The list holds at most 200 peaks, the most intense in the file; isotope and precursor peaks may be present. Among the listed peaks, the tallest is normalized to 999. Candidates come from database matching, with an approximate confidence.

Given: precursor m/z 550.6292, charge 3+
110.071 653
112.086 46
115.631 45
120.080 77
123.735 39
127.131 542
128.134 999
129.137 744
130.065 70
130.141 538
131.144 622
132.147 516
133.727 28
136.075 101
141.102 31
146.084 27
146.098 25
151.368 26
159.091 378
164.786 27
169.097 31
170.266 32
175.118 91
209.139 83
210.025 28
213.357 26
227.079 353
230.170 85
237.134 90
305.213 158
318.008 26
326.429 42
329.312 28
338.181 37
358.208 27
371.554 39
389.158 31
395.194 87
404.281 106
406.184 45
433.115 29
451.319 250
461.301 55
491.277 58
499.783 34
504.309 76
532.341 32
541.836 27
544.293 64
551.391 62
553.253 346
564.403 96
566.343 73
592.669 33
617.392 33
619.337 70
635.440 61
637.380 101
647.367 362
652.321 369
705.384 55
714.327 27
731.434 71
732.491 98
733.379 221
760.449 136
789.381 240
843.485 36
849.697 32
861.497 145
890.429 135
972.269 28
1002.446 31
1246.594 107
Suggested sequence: (tmtpro)-VGADLTHVFC(cam)AR
Chance of being right: 99%
Runners-up: nothing close
Modifications: a TMTpro tag on the N-terminus and carbamidomethylation on C10
Mass error: -1.4 ppm
Explained intensity: 71%
Backbone bonds with an ion: 10 of 11
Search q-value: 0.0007
Assigned peaks: 128.134 (reporter), 129.137 (reporter), 110.071 (imm H), 131.144 (reporter), 127.131 (reporter), 130.141 (reporter), 132.147 (reporter), 652.321 (y5), 647.367 (b4), 553.253 (y4), 789.381 (y6), 305.213 (whole tag), 861.497 (b6), 760.449 (b5), 890.429 (y7), 1246.594 (y11), 404.281 (b1), 175.118 (y1), 237.134 (internal-HV), 395.194 (y6 2+), 209.139 (internal-HV-CO), 120.080 (imm F), 461.301 (b2), 112.086 (imm R-NH3), 406.184 (y3), 338.181 (internal-THV), 843.485 (b6-H2O), 499.783 (b7 2+), 532.341 (b3), 389.158 (y3-NH3)

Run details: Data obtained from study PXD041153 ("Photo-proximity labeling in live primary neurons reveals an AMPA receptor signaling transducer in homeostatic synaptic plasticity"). Sample species: Rattus norvegicus. The peptides result from digestion with trypsin. Run on Orbitrap Exploris 480. Peaks come from MaxQuant's processed lists, in which most multiply charged fragments are given as 1+.